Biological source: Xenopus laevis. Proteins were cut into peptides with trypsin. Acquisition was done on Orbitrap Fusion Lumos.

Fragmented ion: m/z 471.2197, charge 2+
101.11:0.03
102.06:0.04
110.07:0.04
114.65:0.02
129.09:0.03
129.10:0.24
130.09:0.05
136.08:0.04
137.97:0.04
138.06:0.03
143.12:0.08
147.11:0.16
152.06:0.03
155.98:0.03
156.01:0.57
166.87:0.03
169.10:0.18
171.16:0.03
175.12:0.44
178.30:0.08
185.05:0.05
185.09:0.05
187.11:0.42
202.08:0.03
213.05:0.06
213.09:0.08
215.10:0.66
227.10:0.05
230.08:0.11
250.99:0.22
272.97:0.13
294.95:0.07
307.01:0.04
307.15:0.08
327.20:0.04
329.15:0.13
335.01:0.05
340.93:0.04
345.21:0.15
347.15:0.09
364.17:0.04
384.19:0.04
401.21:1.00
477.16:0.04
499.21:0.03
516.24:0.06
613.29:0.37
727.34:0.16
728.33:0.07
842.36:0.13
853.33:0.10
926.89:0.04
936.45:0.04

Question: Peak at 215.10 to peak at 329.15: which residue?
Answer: The separation is 114.05, consistent with asparagine (N) at residue mass 114.04.

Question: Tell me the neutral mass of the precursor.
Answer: Result 940.425 Da; calc: (m/z − 1.00728) × 2.

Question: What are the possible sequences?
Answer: VDNPDPER (high)

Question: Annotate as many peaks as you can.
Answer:
102.06,Imm-E
175.12,y1
185.09,internal PD-CO
187.11,a2
202.08,internal DN-CO
213.09,internal PD
215.10,b2
227.10,internal PE
230.08,internal DN
307.15,y5^2
329.15,b3
364.17,y6^2
384.19,y3-NH3
401.21,y3
499.21,y4-NH3
516.24,y4
613.29,y5
727.34,y6
842.36,y7

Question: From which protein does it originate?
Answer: 54 kDa nucleoporin (nup54.S, A0A8J1LKZ2), residues 396 to 403; number of other genes with the same peptide: 2.

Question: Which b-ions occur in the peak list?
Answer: b2 and b3.

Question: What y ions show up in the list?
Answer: y1, y3, y4, y5, y6 and y7.